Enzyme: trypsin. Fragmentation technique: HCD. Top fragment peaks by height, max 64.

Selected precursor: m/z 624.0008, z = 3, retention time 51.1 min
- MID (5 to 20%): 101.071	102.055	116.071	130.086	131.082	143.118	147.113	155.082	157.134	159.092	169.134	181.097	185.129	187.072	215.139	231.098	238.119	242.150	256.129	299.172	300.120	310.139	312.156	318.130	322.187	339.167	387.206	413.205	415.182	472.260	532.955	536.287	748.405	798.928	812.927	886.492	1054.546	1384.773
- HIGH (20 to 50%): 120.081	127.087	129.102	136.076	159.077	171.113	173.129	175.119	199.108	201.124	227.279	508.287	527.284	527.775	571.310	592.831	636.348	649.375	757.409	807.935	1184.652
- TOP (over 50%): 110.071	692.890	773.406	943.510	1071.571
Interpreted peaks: [(175.119, "y1 +R"), (322.187, "y2 +F"), (508.287, "y4 +SV"), (636.348, "y5 +Q"), (773.406, "y6 +H"), (387.206, "y6++"), (886.492, "y7 +L"), (943.510, "y8 +G"), (472.260, "y8++"), (1071.571, "y9 +Q"), (536.287, "y9++"), (1184.652, "y10 +I"), (592.831, "y10++"), (649.375, "y11++ +L"), (1384.773, "y12 +S"), (692.890, "y12++"), (757.409, "y13++ +E"), (807.935, "y14++ +T"), (571.310, "y15+++ +P"), (159.077, "b2 +TG"), (256.129, "b3 +P"), (1054.546, "y9-NH3"), (527.284, "y9-H2O++"), (527.775, "y9-NH3++"), (748.405, "y13-H2O++"), (798.928, "y14-H2O++"), (238.119, "b3-H2O"), (339.167, "b4-H2O"), (131.082, "a2"), (127.087, "int(GP-CO)"), (143.118, "int(GL-CO)"), (155.082, "int(GP)"), (171.113, "int(GL)"), (173.129, "int(SL-CO)"), (181.097, "int(PT-H2O)"), (199.108, "int(PT)"), (201.124, "int(SL)"), (231.098, "int(TE)"), (242.150, "int(IQ)"), (299.172, "int(IQG)"), (300.120, "int(TES-H2O)"), (318.130, "int(TES)"), (415.182, "int(PTES)"), (101.071, "Imm-Q"), (102.055, "Imm-E"), (110.071, "Imm-H"), (120.081, "Imm-F")]
Potential peptides: {"TGPTESLIQGLHQSVFR": "high"}
Mods: none; Theoretical neutral mass: 1868.9745 Da; Mass error: +3.3 ppm; Cleavages seen: 14 of 16; Measured neutral mass: 1868.981 Da